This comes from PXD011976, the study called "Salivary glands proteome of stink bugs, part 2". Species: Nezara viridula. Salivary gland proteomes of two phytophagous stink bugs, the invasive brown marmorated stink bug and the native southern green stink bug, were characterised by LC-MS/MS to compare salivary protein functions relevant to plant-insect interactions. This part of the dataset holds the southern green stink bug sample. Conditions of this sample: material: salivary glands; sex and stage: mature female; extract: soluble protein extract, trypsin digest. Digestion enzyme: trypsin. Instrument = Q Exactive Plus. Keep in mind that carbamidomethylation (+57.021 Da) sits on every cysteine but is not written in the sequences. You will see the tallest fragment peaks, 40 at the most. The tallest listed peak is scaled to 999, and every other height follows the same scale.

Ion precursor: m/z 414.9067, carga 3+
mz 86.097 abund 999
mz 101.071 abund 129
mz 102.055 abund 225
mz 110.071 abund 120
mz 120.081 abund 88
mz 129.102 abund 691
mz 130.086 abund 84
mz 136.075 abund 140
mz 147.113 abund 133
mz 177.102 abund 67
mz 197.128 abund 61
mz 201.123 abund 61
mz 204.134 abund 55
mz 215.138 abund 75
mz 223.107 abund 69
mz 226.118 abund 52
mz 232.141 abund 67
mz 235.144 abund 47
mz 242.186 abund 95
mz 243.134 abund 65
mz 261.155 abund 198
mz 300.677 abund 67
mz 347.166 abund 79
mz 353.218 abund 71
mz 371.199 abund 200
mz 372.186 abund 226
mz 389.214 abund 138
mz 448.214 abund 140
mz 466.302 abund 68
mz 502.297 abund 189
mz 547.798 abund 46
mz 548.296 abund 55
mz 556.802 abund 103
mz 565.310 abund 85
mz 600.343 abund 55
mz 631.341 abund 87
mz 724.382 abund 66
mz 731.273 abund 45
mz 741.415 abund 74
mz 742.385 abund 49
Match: LKLEQEIQNK
P(correct): 99%
Elemental formula: C54H95N15O18
Calculated monoisotopic mass: 1241.6980 Da
Precursor error: +0.3 ppm
Bond coverage: 7 of 9
Measured neutral mass: 1241.698 Da
Order taken from the database: L3-Q5
Ions assigned: L/I immonium at 86.097, y(1)-H2O at 129.102, y(3)-NH3 at 372.186, E immonium at 102.055, y(6)-H2O++ at 371.199, y(2) at 261.155, y(4) at 502.297, y(3) at 389.214, y(1) at 147.113, Q immonium at 101.071, y(9)-NH3++ at 556.802, b(2) at 242.186, y(5) at 631.341, y(9)++ at 565.310, y(1)-NH3 at 130.086, int(LE-CO) at 215.138, b(6) at 741.415, b(4)-H2O at 466.302, b(6)-NH3 at 724.382, int(LE) at 243.134